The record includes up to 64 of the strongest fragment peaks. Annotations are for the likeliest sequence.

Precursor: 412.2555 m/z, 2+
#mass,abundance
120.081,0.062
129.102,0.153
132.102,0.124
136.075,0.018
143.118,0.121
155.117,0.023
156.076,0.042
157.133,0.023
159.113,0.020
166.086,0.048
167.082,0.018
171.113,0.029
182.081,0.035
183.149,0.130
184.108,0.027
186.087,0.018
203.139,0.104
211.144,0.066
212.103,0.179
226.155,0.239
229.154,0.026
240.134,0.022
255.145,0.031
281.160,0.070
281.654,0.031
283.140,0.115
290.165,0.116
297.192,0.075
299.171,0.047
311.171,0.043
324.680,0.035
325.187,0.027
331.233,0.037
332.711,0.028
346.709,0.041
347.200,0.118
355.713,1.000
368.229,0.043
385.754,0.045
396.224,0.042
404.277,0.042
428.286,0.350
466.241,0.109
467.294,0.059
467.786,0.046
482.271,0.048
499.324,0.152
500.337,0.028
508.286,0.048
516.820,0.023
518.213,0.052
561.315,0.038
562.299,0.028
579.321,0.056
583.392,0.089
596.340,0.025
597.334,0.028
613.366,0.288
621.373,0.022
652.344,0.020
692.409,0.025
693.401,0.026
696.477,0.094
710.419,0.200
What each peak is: 132.102 y1, 183.149 a2, 184.108 int(PN-CO), 186.087 int(NA), 203.139 y2, 211.144 b2, 212.103 int(PN), 226.155 int(PK), 283.140 int(PNA), 297.192 a3, 325.187 b3, 331.233 y3, 346.709 b7^2, 347.200 y7-NH3^2, 355.713 y7^2, 368.229 a4, 396.224 b4, 428.286 y4, 499.324 y5, 508.286 int(PNAPK), 579.321 int(PNAPKA), 596.340 y6-NH3, 613.366 y6, 621.373 b6, 692.409 b7, 710.419 y7
Match: LPNAPKAL
Match probability: 99%
Lower-ranked matches: none close
Chemical formula: C38H66N10O10
Monoisotopic mass: 822.4963 Da
Error: +0.1 ppm
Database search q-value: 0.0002
Source protein: ATP-dependent RNA helicase DDX1 (DDX1, Q92499)
Residues: 283-290
Neutral mass: 822.496 Da

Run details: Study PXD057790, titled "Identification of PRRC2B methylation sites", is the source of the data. The sample was obtained from Homo sapiens. Recorded for this sample: strain: HEK 293T; extract: chymotrypsin digest. Protein digestion was performed with chymotrypsin. Spectra were acquired by HCD fragmentation; the instrument was Q Exactive.